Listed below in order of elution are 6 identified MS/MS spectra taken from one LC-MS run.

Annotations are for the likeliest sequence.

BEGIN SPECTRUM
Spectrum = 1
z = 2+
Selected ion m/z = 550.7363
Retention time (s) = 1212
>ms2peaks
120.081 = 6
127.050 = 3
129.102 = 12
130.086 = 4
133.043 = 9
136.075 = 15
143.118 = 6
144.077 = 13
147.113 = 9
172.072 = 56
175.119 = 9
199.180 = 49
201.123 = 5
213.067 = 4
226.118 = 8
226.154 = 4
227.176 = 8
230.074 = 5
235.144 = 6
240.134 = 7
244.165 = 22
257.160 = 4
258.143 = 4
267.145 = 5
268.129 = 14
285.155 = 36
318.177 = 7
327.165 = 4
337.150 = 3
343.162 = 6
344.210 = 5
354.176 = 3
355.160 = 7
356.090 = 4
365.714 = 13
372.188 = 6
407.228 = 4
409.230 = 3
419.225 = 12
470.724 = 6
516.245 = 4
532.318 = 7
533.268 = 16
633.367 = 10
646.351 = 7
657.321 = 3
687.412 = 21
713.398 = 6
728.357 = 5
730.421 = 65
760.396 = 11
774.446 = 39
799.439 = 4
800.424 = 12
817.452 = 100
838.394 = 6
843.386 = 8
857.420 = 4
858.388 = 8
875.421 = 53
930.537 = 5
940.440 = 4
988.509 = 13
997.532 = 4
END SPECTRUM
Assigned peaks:
244.165 → y2
136.075 → immonium Y
129.102 → y1-H2O
133.043 → a1
147.113 → y1
843.386 → y7
470.724 → y8 2+
728.357 → y6
226.154 → y2-H2O
130.086 → y1-NH3
940.440 → y8
407.228 → y3
657.321 → y5
Peptide call: C(cam)PDAYSYPK, strong
PTMs: carbamidomethylation on C1; Calculated mass: 1099.4644 Da

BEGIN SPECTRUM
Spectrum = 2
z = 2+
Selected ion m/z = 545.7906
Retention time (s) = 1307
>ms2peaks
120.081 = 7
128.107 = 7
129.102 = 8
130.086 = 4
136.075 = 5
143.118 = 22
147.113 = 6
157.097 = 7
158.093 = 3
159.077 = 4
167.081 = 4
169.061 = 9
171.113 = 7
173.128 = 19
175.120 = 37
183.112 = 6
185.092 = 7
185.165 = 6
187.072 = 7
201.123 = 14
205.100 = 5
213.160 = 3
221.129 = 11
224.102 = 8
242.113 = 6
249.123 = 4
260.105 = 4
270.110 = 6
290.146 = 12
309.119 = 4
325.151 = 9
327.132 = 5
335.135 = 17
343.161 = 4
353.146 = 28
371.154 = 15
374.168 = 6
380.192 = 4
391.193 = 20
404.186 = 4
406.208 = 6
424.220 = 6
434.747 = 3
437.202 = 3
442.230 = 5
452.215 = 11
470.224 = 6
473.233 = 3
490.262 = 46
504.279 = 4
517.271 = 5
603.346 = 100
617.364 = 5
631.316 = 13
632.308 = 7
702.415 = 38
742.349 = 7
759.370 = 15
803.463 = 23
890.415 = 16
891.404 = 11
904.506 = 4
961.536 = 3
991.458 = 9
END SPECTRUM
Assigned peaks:
603.346 → y5
490.262 → y4
702.415 → y6
175.120 → y1
803.463 → y7
391.193 → y3
173.128 → int(TV-CO)
371.154 → b4-H2O
201.123 → int(TV)
290.146 → y2
169.061 → b2-H2O
187.072 → b2
374.168 → y3-NH3
270.110 → b3-H2O
183.112 → int(TV-H2O)
470.224 → b5-H2O
185.165 → int(VI-CO)
159.077 → a2
904.506 → y8
158.093 → y1-NH3
213.160 → int(VI)
961.536 → y9
473.233 → y4-NH3
Peptide call: EGTTVIVTDR, very strong
PTMs: none; Calculated mass: 1089.5666 Da

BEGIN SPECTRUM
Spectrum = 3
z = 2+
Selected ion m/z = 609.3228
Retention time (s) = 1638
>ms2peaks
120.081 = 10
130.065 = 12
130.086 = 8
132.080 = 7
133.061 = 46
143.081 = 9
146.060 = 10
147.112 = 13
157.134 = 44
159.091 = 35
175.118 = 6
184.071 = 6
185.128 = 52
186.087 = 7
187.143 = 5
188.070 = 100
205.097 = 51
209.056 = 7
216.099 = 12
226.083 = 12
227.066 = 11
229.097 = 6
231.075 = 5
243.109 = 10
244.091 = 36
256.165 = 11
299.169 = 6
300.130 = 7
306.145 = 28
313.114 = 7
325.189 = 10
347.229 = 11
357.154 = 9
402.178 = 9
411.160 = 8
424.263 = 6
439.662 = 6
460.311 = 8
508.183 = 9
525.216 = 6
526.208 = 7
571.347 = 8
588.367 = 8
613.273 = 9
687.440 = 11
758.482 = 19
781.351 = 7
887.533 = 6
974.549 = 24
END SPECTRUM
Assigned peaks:
244.091 → b2
974.549 → y9
758.482 → y7
147.112 → y1
216.099 → a2
226.083 → b2-H2O
347.229 → y3
687.440 → y6
227.066 → b2-NH3
460.311 → y4
588.367 → y5
130.086 → y1-NH3
571.347 → y5-NH3
313.114 → b3-H2O
299.169 → int(AVQ)
Peptide call: DQSEAVQLTVK, very strong
PTMs: none; Calculated mass: 1216.6299 Da

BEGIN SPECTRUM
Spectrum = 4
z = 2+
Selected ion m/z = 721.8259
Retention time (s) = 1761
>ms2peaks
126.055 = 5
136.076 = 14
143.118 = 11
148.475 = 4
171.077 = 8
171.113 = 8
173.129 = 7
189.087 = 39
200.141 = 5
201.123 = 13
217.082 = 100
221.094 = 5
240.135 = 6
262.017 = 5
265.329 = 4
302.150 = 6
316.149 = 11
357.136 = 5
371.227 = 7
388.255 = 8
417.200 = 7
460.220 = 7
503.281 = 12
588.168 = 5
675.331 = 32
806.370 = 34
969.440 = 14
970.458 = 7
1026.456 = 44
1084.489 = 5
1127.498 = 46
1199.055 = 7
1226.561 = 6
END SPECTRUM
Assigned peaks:
217.082 → b2
1127.498 → y10
1026.456 → y9
189.087 → a2
806.370 → y7
675.331 → y6
136.076 → immonium Y
969.440 → y8
201.123 → int(VT)
503.281 → y4
316.149 → b3
388.255 → y3
417.200 → b4
371.227 → y3-NH3
173.129 → int(VT-CO)
1226.561 → y11
Peptide call: SEVTGYMGDDQLK, very strong
PTMs: none; Calculated mass: 1441.6395 Da

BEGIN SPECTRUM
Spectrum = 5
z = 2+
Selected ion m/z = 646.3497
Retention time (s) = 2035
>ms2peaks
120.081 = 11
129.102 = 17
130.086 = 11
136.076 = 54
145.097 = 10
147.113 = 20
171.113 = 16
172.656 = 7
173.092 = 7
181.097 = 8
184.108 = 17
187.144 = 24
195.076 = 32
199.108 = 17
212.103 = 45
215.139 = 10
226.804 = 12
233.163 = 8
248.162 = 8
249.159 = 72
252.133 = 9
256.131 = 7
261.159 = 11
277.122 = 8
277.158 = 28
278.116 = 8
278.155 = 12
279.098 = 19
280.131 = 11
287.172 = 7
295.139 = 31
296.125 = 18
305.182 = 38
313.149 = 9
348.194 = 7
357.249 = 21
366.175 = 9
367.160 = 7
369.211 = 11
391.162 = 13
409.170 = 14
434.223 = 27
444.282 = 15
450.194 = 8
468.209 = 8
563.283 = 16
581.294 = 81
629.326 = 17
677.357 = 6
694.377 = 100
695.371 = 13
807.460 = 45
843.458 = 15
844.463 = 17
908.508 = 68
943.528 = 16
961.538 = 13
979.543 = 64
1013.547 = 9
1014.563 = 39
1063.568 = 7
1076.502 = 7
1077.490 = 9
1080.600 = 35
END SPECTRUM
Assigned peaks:
694.377 → y6
581.294 → y5
908.508 → y8
979.543 → y9
212.103 → b2
807.460 → y7
305.182 → y3
1080.600 → y10
195.076 → b2-NH3
295.139 → b3-H2O
434.223 → y4
187.144 → int(TI-CO)
147.113 → y1
296.125 → b3-NH3
129.102 → y1-H2O
199.108 → int(PT)
184.108 → a2
563.283 → y5-H2O
171.113 → int(PT-CO)
961.538 → y9-H2O
120.081 → immonium F
261.159 → int(IF)
130.086 → y1-NH3
215.139 → int(TI)
145.097 → int(TA-CO)
366.175 → b4-H2O
313.149 → b3
468.209 → b5-NH3
248.162 → y2
181.097 → int(PT-H2O)
233.163 → int(IF-CO)
367.160 → b4-NH3
173.092 → int(TA)
287.172 → y3-H2O
1063.568 → y10-NH3
677.357 → y6-NH3
Peptide call: NPTATIIFEGTK, very strong
PTMs: none; Calculated mass: 1290.6820 Da
Likely interfering peptide: YIAVGNEVSPLK/2 at m/z 645.36, with b3 348.194, y3 357.249, y4 444.282, y8 843.458

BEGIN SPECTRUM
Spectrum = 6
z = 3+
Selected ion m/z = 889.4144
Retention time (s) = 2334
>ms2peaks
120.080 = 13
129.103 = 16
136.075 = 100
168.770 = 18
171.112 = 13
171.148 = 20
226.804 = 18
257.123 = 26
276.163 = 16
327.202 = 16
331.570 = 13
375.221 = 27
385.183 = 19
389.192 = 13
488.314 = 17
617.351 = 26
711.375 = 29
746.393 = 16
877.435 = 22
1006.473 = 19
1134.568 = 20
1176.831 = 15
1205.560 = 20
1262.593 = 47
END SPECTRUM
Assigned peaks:
136.075 → immonium Y
1262.593 → y11
711.375 → b6
375.221 → y3
617.351 → y5
257.123 → int(QQ)
877.435 → y7
1205.560 → y10
171.148 → a2
1006.473 → y8
385.183 → int(QQQ)
488.314 → y4
129.103 → y1-H2O
746.393 → y6
327.202 → b3
Peptide call: VVQQQQQEEGSYGAQEMEEIVEK, strong
PTMs: none; Calculated mass: 2665.2177 Da

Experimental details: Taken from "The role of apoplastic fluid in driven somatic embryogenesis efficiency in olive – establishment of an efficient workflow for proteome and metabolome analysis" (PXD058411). The sample originates from Olea europaea subsp. europaea. The study develops a workflow to analyse proteins and metabolites secreted by olive embryogenic cultures into their liquid conditioned medium, to explore factors affecting somatic embryogenesis competence. Secreted proteins were concentrated by lyophilization, precipitated, and identified by LC-MS/MS, while metabolites were profiled by NMR against fresh control medium. Experimental condition: strain: cultivar Galega vulgar, embryogenic line; material: conditioned culture medium (secretome). For digestion, trypsin was used. Data acquired on Orbitrap Exploris 240.